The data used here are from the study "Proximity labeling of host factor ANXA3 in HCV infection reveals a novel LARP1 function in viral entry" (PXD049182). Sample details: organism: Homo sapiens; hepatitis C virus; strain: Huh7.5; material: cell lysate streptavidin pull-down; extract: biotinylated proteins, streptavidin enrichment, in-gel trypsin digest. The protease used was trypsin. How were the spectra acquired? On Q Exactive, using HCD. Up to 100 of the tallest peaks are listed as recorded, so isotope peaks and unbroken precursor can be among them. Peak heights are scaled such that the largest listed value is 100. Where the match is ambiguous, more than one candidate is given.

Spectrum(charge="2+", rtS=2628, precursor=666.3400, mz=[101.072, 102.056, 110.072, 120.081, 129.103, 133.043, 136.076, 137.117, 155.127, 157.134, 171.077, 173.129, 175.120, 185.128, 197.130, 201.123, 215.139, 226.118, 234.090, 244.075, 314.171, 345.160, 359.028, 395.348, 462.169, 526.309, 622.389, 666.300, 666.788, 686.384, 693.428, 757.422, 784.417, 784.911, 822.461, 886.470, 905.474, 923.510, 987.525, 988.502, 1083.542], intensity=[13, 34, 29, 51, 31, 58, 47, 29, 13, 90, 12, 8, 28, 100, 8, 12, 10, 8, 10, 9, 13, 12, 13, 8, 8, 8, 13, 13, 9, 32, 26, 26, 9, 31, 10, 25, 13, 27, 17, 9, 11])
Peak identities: 686.38 y6, 757.42 y7 +A, 886.47 y8 +E, 987.53 y9 +T, 185.13 b2 +AI, 345.16 b3 +C[Carbamidomethyl], 622.39 y6-CH4SO, 693.43 y7-CH4SO, 1083.54 y10-CH4SO, 157.13 a2, 102.06 imm(E), 133.04 imm(C(cam))
Likeliest peptide: AIC[Carbamidomethyl]TEAGLM[Oxidation]ALR[Label:13C(6)15N(4)]
Match probability: 80%
Alternatives: none found